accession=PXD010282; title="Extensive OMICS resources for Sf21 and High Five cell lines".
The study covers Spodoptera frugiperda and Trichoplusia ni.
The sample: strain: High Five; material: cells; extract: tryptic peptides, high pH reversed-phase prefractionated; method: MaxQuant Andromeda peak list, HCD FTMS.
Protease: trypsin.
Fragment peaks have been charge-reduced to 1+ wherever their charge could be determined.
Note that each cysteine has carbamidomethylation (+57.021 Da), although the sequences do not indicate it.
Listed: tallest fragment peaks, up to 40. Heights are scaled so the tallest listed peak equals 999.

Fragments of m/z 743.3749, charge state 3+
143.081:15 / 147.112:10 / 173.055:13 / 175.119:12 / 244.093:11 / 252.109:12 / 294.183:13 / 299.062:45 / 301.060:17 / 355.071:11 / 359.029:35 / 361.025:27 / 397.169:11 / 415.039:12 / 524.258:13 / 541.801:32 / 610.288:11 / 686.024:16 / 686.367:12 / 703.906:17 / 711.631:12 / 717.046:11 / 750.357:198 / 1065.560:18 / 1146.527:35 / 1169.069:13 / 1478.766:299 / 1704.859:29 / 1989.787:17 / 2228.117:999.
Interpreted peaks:
2228.117  p
1478.766  b13
750.357  y5
1146.527  y9
541.801  b9^2+
1704.859  b15
1065.560  b9-NH3
686.024  y16^3+
524.258  y3
173.055  b2
175.119  y1
397.169  PPSD internal
Potential peptides:
1) GDRLEIIERPPSDPEWYR: 90%
Molecular formula: C99H150N28O31; Calculated monoisotopic mass: 2227.1022 Da; Precursor error: +0.3 ppm; Cleavages seen: 5 of 17; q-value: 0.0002; Order not fixed by the main ion series: G1-D2, R3-R9, P10-D13, P14-E15, W16-Y17